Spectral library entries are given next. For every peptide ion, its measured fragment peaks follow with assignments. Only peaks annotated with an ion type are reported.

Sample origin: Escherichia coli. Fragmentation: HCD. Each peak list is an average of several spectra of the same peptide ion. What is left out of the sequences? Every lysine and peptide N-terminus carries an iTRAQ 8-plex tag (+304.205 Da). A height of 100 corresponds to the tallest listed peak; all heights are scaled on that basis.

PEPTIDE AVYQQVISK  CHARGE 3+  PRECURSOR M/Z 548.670
(101.072; 37) <immonium Q>
(136.077; 100) <immonium Y>
(257.126; 6) <int(QQ)>
(292.131; 20) <int(YQ)>
(305.211; 14) <intact tag>
(376.249; 62) <b1>
(447.322; 10) <a2>
(451.318; 34) <y1>
(475.318; 88) <b2>
(538.351; 54) <y2>
(610.385; 5) <a3>
(638.382; 31) <b3>
(651.435; 36) <y3>
(750.508; 8) <y4>
(766.442; 22) <b4>
(877.470; 5) <b5-NH3>
(894.500; 22) <b5>
(993.561; 4) <b6>
Certainty: confident

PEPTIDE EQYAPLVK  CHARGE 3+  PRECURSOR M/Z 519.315
(101.072; 14) <immonium Q>
(136.076; 100) <immonium Y>
(305.210; 16) <intact tag>
(380.764; 8) <y4++>
(434.253; 33) <b1>
(451.317; 78) <y1>
(534.316; 7) <a2>
(550.385; 43) <y2>
(562.312; 68) <b2>
(663.469; 9) <y3>
(697.380; 12) <a3>
(725.375; 32) <b3>
(760.521; 24) <y4>
(796.412; 21) <b4>
Certainty: confident